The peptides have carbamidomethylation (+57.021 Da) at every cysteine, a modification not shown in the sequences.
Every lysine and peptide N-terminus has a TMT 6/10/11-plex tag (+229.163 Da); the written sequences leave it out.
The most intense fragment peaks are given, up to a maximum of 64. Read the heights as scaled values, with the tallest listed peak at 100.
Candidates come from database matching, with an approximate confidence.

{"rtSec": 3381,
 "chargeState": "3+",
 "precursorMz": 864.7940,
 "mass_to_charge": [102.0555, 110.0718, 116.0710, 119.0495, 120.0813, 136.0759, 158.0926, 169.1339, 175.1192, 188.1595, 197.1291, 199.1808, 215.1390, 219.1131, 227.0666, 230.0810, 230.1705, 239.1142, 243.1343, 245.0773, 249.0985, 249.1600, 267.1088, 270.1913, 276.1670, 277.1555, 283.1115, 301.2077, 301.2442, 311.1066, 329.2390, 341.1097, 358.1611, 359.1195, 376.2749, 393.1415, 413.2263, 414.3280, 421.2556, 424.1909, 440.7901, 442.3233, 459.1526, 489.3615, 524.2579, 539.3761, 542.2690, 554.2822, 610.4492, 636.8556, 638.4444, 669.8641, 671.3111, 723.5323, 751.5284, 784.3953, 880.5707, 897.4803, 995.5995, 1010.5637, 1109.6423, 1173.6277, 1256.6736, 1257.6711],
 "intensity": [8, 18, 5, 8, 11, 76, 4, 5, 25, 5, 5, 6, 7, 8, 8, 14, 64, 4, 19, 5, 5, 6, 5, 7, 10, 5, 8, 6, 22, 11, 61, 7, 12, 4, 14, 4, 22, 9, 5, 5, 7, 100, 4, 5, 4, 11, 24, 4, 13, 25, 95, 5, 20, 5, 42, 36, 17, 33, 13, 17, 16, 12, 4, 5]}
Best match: VIPVLEDNYM[Oxidation]YLIIEEHTR
Reliability: 99%
Intensity explained: 86% | Bonds covered: 17 of 18 | Source protein: Hydroxyacylglutathione hydrolase-like protein (Haghl, Q9DB32) | Neutral mass: 2591.360 Da
Identified fragments: 175.1192 (y1); 276.1670 (y2); 413.2263 (y3); 542.2690 (y4); 671.3111 (y5); 784.3953 (y6); 897.4803 (y7); 1010.5637 (y8); 1173.6277 (y9); 329.2390 (b1); 442.3233 (b2); 539.3761 (b3); 638.4444 (b4); 751.5284 (b5); 880.5707 (b6); 995.5995 (b7); 1109.6423 (b8); 158.0926 (y1-NH3); 524.2579 (y4-H2O); 301.2442 (a1); 414.3280 (a2); 610.4492 (a4); 723.5323 (a5); 169.1339 (internal PV-CO); 197.1291 (internal PV); 215.1390 (internal LE-CO); 227.0666 (internal ED-H2O); 239.1142 (internal HT); 243.1343 (internal LE); 245.0773 (internal ED); 249.0985 (internal EH-H2O); 249.1600 (internal YL-CO); 267.1088 (internal EH); 277.1555 (internal YL); 283.1115 (internal YM[Oxidation]-CO); 311.1066 (internal YM[Oxidation]); 341.1097 (internal EDN-H2O); 358.1611 (internal LED); 359.1195 (internal EDN); 393.1415 (internal DNY); 424.1909 (internal M[Oxidation]YL); 554.2822 (internal PVLED); 102.0555 (immonium E); 110.0718 (immonium H); 136.0759 (immonium Y); 230.1705 (cleaved tag)

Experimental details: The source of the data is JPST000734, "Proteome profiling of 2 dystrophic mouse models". Sampled organism(s): Mus musculus. Conditions of this sample: strain: C57BL/6 background; material: tibialis anterior muscle; health: mixed: healthy and Duchenne muscular dystrophy models; multiplexed genotypes: wild type, mdx, mdx52 (3 mice each); fraction: IEF fraction 42. Proteins were proteolysed with trypsin. Spectra from Q Exactive, fragmentation method HCD.